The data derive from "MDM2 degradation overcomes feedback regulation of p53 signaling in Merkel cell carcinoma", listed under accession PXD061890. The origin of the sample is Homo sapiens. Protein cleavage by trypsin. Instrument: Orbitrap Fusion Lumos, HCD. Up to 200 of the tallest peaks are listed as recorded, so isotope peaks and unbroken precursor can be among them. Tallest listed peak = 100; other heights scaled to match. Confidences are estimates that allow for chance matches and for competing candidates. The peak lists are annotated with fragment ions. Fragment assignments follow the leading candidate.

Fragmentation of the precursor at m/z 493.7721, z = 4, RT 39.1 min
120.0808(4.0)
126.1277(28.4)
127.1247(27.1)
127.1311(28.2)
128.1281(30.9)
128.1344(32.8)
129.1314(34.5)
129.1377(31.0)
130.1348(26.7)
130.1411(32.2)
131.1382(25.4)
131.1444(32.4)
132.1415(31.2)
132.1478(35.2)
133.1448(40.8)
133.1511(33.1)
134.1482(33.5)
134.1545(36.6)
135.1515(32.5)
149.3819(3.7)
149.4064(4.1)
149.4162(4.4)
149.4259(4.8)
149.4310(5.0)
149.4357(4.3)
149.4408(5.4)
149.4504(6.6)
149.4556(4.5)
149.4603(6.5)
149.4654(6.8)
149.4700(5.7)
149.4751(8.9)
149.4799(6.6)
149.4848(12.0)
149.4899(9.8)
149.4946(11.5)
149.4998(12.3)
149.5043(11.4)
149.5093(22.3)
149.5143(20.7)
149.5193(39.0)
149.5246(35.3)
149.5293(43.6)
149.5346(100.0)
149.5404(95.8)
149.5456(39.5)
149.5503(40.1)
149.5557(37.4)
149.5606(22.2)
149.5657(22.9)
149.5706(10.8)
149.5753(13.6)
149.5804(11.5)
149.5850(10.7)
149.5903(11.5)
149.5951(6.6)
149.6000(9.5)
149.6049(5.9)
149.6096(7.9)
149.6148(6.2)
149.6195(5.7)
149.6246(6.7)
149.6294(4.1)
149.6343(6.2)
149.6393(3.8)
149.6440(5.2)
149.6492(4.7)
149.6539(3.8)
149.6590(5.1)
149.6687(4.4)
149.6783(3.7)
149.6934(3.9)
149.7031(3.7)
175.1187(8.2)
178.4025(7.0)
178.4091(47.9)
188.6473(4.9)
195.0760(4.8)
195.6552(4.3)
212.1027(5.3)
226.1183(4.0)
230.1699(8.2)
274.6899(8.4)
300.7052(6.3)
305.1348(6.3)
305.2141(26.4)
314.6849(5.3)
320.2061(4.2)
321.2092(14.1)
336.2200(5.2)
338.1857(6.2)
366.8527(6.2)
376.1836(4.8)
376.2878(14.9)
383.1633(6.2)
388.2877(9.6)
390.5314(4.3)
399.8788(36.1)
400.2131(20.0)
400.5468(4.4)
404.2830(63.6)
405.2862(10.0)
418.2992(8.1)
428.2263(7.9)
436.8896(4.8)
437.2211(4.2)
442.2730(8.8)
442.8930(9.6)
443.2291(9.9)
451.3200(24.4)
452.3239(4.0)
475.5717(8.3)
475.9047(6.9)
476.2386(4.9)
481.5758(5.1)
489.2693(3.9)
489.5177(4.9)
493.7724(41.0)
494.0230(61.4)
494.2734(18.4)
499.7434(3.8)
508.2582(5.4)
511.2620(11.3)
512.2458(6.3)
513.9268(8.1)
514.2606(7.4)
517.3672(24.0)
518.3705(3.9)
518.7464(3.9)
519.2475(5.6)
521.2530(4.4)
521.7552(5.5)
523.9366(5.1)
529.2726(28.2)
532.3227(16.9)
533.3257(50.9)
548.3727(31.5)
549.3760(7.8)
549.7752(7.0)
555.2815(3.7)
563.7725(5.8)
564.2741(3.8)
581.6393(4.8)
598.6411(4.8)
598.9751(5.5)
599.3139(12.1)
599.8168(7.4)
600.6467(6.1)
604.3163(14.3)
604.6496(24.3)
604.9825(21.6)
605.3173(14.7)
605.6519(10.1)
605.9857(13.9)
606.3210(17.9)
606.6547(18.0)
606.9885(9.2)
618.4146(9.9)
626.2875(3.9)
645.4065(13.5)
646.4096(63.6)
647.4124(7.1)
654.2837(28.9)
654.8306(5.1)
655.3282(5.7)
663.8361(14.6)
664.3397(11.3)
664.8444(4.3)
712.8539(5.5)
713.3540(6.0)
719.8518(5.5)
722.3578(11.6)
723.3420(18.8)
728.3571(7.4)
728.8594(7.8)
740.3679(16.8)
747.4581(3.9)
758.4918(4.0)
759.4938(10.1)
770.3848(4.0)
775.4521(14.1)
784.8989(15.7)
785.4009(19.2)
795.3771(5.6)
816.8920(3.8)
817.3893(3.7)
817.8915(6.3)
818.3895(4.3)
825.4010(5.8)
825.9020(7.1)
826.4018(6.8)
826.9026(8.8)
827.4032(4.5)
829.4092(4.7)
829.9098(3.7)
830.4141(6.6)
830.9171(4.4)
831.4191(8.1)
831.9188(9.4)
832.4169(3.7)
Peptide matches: no reliable match
Observed mass: 1971.059 Da